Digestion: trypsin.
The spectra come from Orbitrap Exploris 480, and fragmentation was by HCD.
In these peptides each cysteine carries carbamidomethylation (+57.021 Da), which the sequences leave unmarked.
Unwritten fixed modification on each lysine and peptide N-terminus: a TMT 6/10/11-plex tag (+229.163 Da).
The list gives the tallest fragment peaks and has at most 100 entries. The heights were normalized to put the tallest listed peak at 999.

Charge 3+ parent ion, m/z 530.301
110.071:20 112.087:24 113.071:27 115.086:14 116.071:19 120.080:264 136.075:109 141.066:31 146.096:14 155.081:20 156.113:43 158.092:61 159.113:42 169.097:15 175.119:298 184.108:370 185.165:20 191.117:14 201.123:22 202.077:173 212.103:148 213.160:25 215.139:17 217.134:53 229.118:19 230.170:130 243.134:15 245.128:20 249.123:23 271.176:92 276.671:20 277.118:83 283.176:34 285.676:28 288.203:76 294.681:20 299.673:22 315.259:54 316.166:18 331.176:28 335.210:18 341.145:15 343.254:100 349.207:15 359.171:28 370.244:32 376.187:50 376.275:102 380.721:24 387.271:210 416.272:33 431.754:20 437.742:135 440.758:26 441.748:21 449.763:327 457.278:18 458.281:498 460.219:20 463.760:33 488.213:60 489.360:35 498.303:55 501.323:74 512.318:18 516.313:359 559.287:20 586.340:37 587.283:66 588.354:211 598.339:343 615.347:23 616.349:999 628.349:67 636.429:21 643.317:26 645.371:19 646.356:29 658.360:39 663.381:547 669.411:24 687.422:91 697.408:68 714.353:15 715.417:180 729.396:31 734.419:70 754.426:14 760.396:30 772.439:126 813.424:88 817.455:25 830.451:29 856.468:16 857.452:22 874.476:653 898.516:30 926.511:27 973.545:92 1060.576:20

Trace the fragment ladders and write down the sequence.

The neutral mass is 1587.881 Da for the 3+ precursor at m/z 530.301.

y series, reading in from the C-terminus, initial value water plus a proton (19.018):
y1 175.119: +156.101 = R
y2 288.203: +113.084 = L/I
y3 387.271: +99.068 = V
y4 516.313: +129.042 = E
y5 663.381: +147.068 = F
y6 734.419: +71.038 = A
y7 817.455: +83.036 = T(-18.01)
y8 874.476: +57.021 = G
y9 973.545: +99.069 = V
y10 1060.576: +87.031 = S
Step from the final y ion to the whole peptide (MH+): 528.31 = a gap that could be L/I + W, after taking off the terminal +229.16

From a start of one proton (1.007), the b ions read from the N-terminal end:
b1 343.254: +342.247 = L/I with the terminal +229.16
b2 458.281: +115.027 = D
b4 616.349: +158.068 = a gap that could be A + S, or G + T
b5 715.417: +99.068 = V
b6 772.439: +57.022 = G
b8 926.511: +154.072 = a gap that could be G + P

Joining the ladders at b 458.281 and y 1060.576: 71.04 = A

The matched peptide reads IDASVGT[Dehydrated]AFEVIR and has a calculated mass of 1587.882 Da. The masses do not tell L from I, so that choice is not read from the ladders.

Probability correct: 90%
Peak annotations:
- y(1), 175.119
- y(2), 288.203
- y(3), 387.271
- y(4), 516.313
- y(5), 663.381
- y(6), 734.419
- y(7), 817.455
- y(8), 874.476
- y(8)++, 437.742
- y(9), 973.545
- y(10), 1060.576
- b(1), 343.254
- b(2), 458.281
- b(4), 616.349
- b(5), 715.417
- b(6), 772.439
- b(8), 926.511
- y(1)-NH3, 158.092
- y(2)-NH3, 271.176
- y(3)-NH3, 370.244
- y(4)-H2O, 498.303
- y(5)-H2O, 645.371
- y(5)-NH3, 646.356
- y(8)-H2O, 856.468
- y(8)-NH3, 857.452
- b(4)-H2O, 598.339
- b(5)-H2O, 697.408
- b(6)-H2O, 754.426
- a(1), 315.259
- a(3), 501.323
- a(4), 588.354
- a(5), 687.422
- a(8), 898.516
- int. GT[Dehydrated]-CO, 113.071
- int. GT[Dehydrated], 141.066
- int. T[Dehydrated]A, 155.081
- int. VI-CO, 185.165
- int. EV-CO, 201.123
- int. GT[Dehydrated]A, 212.103
- int. VI, 213.160
- int. EV, 229.118
- int. FE-CO, 249.123
- int. FE, 277.118
- int. GT[Dehydrated]AF, 359.171
- int. FEV, 376.187
- immonium R-NH3, 112.087
- immonium F, 120.080
- intact tag, 230.170